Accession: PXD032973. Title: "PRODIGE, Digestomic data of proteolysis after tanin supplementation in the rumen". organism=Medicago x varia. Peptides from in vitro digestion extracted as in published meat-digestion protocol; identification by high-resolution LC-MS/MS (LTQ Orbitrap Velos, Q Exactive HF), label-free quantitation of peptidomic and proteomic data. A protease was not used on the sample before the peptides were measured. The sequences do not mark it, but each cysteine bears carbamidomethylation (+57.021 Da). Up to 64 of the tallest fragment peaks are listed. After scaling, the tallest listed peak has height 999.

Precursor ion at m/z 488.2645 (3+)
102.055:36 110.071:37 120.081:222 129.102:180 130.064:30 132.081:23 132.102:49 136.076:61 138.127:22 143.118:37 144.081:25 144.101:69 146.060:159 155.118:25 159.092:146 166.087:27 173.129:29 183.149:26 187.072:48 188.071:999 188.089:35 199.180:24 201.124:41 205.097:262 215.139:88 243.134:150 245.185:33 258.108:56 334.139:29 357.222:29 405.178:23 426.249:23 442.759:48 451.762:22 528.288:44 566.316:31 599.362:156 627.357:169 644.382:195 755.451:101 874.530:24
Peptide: LSRNGVKFGEAVW
Chance of being right: 99%
Mods: none
Formula: C67H103N19O18
Precursor error: -0.8 ppm
Bond coverage: 7 of 12
Observed mass: 1461.772 Da
Stretches of unproven order: L1-S2, N4-G5, G9-V12
What each peak is:
102.055 Imm-E
120.081 Imm-F
159.092 Imm-W
173.129 a2
201.124 b2
205.097 y1
258.108 int. GEA
334.139 int. FGE
357.222 b3
405.178 int. FGEA
442.759 b8-H2O^2+
451.762 b8^2+
528.288 b5
599.362 a6
627.357 b6
755.451 b7